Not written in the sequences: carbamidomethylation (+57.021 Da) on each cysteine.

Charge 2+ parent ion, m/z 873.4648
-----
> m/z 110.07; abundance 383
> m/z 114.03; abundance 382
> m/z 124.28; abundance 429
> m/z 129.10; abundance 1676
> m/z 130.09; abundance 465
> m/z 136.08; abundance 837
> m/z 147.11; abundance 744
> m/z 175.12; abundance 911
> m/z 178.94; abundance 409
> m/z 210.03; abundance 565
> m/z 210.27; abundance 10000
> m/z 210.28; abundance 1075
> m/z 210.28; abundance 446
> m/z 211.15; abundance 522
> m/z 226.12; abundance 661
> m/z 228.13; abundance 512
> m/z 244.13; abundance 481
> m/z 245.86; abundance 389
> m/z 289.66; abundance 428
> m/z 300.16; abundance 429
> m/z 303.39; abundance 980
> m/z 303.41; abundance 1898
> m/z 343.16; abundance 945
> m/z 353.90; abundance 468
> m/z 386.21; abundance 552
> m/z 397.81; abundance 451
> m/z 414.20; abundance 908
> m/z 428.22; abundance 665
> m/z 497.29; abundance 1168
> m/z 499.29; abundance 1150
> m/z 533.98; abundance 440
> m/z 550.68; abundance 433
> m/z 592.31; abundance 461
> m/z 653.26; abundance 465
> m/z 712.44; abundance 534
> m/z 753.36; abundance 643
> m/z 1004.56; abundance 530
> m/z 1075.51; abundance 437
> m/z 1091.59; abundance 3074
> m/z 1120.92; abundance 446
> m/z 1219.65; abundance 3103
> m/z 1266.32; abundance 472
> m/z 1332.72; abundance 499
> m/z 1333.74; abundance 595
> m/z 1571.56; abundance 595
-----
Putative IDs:
1) VQDAIGAPIKGFGETSR (90%)
Precursor error: +2.4 ppm | Protein's organism: Drosophila melanogaster | Order taken from the database: V1-Q2, G6-A7, P8-K10, G11-S16
Ions assigned: 175.12 = y(1); 226.12 = int. GAP; 228.13 = b(2); 300.16 = int. DAI; 343.16 = b(3); 386.21 = a(4); 414.20 = b(4); 428.22 = int. QDAI; 753.36 = y(7); 1091.59 = y(10); 1219.65 = y(12)

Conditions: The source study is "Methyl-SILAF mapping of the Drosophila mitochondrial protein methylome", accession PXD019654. The sample was sourced from Drosophila melanogaster. enzyme=trypsin. Precursors were fragmented using HCD.